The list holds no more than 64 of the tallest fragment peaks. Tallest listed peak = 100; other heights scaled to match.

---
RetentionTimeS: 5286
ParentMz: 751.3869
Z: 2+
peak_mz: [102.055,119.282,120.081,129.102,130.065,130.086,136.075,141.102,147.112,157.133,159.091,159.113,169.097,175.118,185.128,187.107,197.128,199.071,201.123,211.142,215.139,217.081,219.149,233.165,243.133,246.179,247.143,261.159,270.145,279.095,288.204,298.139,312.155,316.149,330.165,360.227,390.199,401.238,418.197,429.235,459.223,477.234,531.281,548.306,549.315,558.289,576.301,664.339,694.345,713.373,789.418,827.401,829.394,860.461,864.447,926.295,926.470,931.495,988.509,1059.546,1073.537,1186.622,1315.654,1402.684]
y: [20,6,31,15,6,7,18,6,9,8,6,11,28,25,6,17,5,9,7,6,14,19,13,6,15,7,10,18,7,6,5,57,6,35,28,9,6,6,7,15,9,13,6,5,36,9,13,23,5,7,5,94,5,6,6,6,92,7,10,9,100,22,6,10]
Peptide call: VSELFVYDNFIR
Estimated confidence: 99%
Formula: C71H104N16O20; Calculated mass: 1500.7613 Da; Explained intensity: 82%; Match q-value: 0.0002; Neutral mass: 1500.759 Da; Order not fixed by the main ion series: N9-F10
Annotation:
102.055	Imm-E
120.081	Imm-F
136.075	Imm-Y
159.113	a2
169.097	b2-18
175.118	y1
187.107	b2
199.071	internal SE-18
215.139	internal EL-28
217.081	internal SE
219.149	internal FV-28
233.165	internal LF-28
243.133	internal EL
247.143	internal FV
261.159	internal LF
279.095	internal YD
288.204	y2
298.139	b3-18
312.155	internal SEL-18
316.149	b3
330.165	internal SEL
360.227	internal LFV
390.199	internal ELF
401.238	a4
429.235	b4
477.234	internal SELF
548.306	a5
549.315	y4
558.289	b5-18
576.301	b5
664.339	y5
827.401	y6
926.470	y7
1073.537	y8
1186.622	y9
1315.654	y10
1402.684	y11

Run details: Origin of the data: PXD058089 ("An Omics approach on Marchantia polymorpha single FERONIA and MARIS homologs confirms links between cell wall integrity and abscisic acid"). The material is from Marchantia polymorpha. Experimental condition: run type: fraction series; material: thallus with rhizoids; pooled conditions: Tak-1, Tak-2, Mpfer-1, Mpmri-1; extract: strong cation exchange fractionation; fraction: SCX fraction 7. The proteins underwent trypsin digestion. How were the spectra acquired? On Q Exactive Plus, using HCD.